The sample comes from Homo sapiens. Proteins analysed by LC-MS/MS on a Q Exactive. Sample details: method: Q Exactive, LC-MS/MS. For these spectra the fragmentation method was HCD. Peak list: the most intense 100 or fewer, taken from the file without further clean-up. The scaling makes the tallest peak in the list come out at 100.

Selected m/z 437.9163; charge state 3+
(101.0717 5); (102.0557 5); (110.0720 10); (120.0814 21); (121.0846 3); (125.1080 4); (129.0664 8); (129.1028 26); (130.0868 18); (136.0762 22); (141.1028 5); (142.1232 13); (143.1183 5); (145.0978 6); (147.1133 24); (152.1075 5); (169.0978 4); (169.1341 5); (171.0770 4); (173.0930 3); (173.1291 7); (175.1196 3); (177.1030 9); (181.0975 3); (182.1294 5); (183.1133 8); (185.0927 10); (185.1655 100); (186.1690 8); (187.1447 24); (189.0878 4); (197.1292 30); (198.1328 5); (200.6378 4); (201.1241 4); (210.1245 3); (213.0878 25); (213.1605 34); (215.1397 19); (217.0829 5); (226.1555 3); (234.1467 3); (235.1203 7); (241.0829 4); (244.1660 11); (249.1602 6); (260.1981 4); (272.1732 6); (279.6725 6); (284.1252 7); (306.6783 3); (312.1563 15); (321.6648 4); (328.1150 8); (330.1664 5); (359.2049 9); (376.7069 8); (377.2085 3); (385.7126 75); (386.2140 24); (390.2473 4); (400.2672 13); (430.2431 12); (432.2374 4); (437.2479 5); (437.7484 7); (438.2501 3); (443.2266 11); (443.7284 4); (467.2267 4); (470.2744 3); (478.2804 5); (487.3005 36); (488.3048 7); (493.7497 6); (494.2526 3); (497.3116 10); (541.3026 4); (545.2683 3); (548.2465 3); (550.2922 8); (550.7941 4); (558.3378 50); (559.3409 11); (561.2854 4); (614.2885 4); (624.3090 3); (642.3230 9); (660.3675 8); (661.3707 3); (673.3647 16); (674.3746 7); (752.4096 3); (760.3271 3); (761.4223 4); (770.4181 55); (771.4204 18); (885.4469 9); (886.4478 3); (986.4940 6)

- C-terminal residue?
  K = lysine.

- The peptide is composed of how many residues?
  Its length is 12 residues.

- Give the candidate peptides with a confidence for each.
  #1 LVLTDPDAPSRK, probability 99%

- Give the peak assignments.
  129.1028 is y1-18, 130.0868 is y1-17, 141.1028 is internal-AP-28, 147.1133 is y1, 169.0978 is internal-AP, 185.0927 is internal-PS, 185.1655 is a2, 186.1690 is a2 isotope, 187.1447 is internal-LT-28, 189.0878 is internal-TD-28, 197.1292 is internal-LT-18, 198.1328 is internal-LT-18 isotope, 213.0878 is internal-DP, 213.1605 is b2, 215.1397 is internal-LT, 217.0829 is internal-TD, 279.6725 is y5^2, 284.1252 is internal-PDA, 312.1563 is internal-LTD-18, 328.1150 is internal-DPD, 330.1664 is internal-LTD, 376.7069 is y7-18^2, 377.2085 is y7-18^2 isotope, 385.7126 is y7^2, 386.2140 is y7^2 isotope, 390.2473 is y3, 432.2374 is precursor-17^3, 443.2266 is y8^2, 443.7284 is y8^2 isotope, 470.2744 is y4-17, 487.3005 is y4, 488.3048 is y4 isotope, 493.7497 is y9^2, 494.2526 is y9^2 isotope, 550.2922 is y10^2, 550.7941 is y10^2 isotope, 558.3378 is y5, 559.3409 is y5 isotope, 624.3090 is internal-PDAPSR, 673.3647 is y6, 752.4096 is y7-18, 770.4181 is y7, 771.4204 is y7 isotope, 885.4469 is y8, 886.4478 is y8 isotope, 986.4940 is y9

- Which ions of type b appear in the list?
  b2.

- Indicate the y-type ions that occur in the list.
  y1, y3, y4, y5, y6, y7, y8, y9 and y10.

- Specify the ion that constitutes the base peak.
  The ion observed at m/z 185.1655 is a2. It represents the first 2 residues (LV), charge 1+, minus CO.

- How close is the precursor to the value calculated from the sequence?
  The theoretical value, m/z 437.9137, yields a relative error of +5.8 ppm.